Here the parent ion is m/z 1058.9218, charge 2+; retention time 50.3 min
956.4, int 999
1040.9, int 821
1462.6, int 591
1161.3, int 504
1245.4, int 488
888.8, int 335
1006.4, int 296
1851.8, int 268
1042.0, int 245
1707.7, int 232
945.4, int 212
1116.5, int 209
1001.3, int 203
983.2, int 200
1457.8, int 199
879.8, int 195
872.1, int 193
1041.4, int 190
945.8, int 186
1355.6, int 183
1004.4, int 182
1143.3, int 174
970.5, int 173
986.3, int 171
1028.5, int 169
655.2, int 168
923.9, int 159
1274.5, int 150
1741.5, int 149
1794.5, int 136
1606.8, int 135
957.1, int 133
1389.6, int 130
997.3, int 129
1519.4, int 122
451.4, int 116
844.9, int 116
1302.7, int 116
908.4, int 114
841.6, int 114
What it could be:
#1 [TMTpro]-AGSC[Carbamidomethyl]YIC[Carbamidomethyl]EGC[Carbamidomethyl]GSTSGC[Carbamidomethyl]S | 0.99
Calculated monoisotopic mass: 2115.8291 Da | Explained intensity: 46% | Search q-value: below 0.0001 | Precursor neutral mass: 2115.829 Da | Order not fixed by the main ion series: G2-Y5, G11-T13, S14-G15, C16-S17
Fragment annotation: 655.2 y7; 1001.3 y10; 1161.3 y11; 1274.5 y12; 1741.5 y16; 956.4 b6; 1116.5 b7; 1245.4 b8; 1302.7 b9; 1462.6 b10; 1707.7 b13; 1851.8 b15; 983.2 y10-H2O; 1143.3 y11-H2O

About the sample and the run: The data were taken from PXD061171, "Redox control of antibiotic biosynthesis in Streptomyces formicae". This sample is of Streptomyces formicae origin. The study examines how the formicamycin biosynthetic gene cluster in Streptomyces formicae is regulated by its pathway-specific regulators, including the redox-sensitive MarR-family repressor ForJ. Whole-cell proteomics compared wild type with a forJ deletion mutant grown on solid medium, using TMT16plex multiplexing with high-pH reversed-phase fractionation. Recorded for this sample: material: whole-cell biomass; medium: SFM agar; time: 5 days growth. Cleavage enzyme: trypsin. For these measurements the instrument was Orbitrap Eclipse and fragmentation was done by CID. Fragment masses are of low resolution, good to about 0.5 m/z.